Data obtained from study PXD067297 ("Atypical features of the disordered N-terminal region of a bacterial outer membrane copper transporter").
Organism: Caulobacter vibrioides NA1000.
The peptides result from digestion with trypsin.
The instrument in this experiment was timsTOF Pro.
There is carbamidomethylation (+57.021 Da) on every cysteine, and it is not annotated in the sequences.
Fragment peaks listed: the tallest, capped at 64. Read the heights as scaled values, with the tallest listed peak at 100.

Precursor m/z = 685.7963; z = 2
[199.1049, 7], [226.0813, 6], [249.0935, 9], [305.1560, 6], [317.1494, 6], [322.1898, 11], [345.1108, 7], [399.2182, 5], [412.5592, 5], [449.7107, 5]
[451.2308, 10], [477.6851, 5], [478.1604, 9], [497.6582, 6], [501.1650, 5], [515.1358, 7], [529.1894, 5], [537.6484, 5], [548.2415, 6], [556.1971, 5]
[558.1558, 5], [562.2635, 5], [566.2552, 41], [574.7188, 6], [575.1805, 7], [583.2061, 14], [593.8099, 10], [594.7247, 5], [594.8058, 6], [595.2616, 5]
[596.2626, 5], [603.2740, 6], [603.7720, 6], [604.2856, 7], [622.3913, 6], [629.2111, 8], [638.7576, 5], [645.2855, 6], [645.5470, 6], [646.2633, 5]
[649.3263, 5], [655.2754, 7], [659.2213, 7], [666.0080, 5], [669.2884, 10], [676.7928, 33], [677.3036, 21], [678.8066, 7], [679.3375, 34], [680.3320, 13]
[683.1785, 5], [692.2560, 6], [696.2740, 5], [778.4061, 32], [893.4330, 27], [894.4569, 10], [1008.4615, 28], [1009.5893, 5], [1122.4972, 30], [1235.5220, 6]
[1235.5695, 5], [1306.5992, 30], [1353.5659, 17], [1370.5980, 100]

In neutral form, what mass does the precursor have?
The m/z less the proton mass (1.00728), all multiplied by 2, is 1369.578 Da.

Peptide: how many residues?
Length: 11 residues.

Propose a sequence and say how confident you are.
M(+15.99)TNDDVLDEFR (very strong, 99%)

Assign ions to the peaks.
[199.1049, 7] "?", [226.0813, 6] "?", [249.0935, 9] "b2", [305.1560, 6] "y2-NH3", [317.1494, 6] "?", [322.1898, 11] "y2", [345.1108, 7] "?", [399.2182, 5] "?", [412.5592, 5] "?", [449.7107, 5] "?"
[451.2308, 10] "y3", [477.6851, 5] "?", [478.1604, 9] "b4", [497.6582, 6] "?", [501.1650, 5] "?", [515.1358, 7] "?", [529.1894, 5] "b5-CH4SO", [537.6484, 5] "?", [548.2415, 6] "y4-H2O", [556.1971, 5] "?"
[558.1558, 5] "?", [562.2635, 5] "?", [566.2552, 41] "y4", [574.7188, 6] "?", [575.1805, 7] "b5-H2O", [583.2061, 14] "?", [593.8099, 10] "?", [594.7247, 5] "?", [594.8058, 6] "?", [595.2616, 5] "?"
[596.2626, 5] "?", [603.2740, 6] "y10-H2O(2+)", [603.7720, 6] "y10-NH3(2+)", [604.2856, 7] "?", [622.3913, 6] "?", [629.2111, 8] "?", [638.7576, 5] "?", [645.2855, 6] "?", [645.5470, 6] "?", [646.2633, 5] "?"
[649.3263, 5] "?", [655.2754, 7] "?", [659.2213, 7] "?", [666.0080, 5] "?", [669.2884, 10] "?", [676.7928, 33] "p-H2O(2+)", [677.3036, 21] "?", [678.8066, 7] "?", [679.3375, 34] "y5", [680.3320, 13] "?"
[683.1785, 5] "?", [692.2560, 6] "b6", [696.2740, 5] "?", [778.4061, 32] "y6", [893.4330, 27] "y7", [894.4569, 10] "?", [1008.4615, 28] "y8", [1009.5893, 5] "?", [1122.4972, 30] "y9", [1235.5220, 6] "?"
[1235.5695, 5] "?", [1306.5992, 30] "?", [1353.5659, 17] "?", [1370.5980, 100] "?"

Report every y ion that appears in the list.
y2, y3, y4, y5, y6, y7, y8 and y9.

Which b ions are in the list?
b2, b4 and b6.

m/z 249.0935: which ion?
m/z 249.0935 is assigned as b2, that is, the first 2 residues (MT), charge 1+.

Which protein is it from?
Orotate phosphoribosyltransferase (pyrE, B8H621), residues 1 to 11.